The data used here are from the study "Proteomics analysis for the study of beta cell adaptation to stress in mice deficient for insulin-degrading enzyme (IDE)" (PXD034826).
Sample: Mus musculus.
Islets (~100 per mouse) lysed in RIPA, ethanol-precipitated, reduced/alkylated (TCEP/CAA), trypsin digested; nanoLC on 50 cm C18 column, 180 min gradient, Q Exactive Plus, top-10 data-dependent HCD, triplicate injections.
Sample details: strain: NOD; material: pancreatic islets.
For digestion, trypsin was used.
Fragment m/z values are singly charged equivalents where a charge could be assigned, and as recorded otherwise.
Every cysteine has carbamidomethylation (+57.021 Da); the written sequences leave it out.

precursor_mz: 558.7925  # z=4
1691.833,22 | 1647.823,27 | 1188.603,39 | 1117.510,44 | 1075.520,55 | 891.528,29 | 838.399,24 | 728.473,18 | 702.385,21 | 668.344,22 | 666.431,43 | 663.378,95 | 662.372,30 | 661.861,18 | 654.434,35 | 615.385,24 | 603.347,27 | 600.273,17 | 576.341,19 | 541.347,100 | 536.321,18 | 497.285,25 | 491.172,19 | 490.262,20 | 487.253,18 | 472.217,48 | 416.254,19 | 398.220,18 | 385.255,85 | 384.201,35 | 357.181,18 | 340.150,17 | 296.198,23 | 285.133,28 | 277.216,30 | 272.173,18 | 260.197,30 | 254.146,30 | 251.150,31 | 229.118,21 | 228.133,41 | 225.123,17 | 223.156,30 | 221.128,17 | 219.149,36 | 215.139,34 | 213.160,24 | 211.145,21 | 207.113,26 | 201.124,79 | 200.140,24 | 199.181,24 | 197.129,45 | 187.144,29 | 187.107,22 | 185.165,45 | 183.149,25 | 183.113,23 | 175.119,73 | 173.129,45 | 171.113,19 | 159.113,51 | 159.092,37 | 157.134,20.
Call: VFHLPTTTFIGGQEPALPLR plus a calcium ion in place of two protons (+37.947 Da), site not determined
Estimated confidence: 0.40
Neutral mass: 2231.141 Da
Assignments: y1 at 175.119, a2 at 219.149, int IGG at 228.133, b3 at 384.201, y3 at 385.255, int FHL at 398.220, b4 at 497.285, y6 at 666.431, y12^2+ at 668.344, y10 at 1075.520, y11 at 1188.603